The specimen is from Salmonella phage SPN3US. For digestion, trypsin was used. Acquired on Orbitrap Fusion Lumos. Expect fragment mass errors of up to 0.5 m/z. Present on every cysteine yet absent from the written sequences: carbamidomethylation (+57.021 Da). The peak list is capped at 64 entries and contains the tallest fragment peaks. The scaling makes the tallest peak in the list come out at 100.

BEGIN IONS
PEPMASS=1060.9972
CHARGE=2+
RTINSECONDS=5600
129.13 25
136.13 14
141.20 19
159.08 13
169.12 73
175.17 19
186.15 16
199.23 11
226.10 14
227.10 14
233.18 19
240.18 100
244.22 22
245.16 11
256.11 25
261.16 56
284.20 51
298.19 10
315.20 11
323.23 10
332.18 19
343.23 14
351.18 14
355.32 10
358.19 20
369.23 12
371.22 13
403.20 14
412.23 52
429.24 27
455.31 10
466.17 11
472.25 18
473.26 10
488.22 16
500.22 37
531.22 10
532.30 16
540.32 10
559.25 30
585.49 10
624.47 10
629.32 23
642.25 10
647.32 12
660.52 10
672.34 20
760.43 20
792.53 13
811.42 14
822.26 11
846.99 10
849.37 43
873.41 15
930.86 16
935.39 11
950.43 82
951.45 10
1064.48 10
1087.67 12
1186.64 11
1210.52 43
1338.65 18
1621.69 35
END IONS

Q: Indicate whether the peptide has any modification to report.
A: No, nothing to report.

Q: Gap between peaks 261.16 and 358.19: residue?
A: The spacing of 97.03 matches proline (P), whose residue mass is 97.05.

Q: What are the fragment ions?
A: 175.17 y1 | 466.17 y3 | 629.32 y4 | 849.37 y6 | 950.43 y7 | 532.30 y8²⁺ | 1210.52 y9 | 1338.65 y10 | 1621.69 y12 | 811.42 y12²⁺ | 846.99 y13²⁺ | 930.86 y15²⁺ | 261.16 b2 | 358.19 b3 | 429.24 b4 | 500.22 b5 | 233.18 a2 | 472.25 a5 | 136.13 imm(Y) | 159.08 imm(W) | 951.45 y7 13C

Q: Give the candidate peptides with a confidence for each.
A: MEPAAPWQFITGYYQYR, probability 99%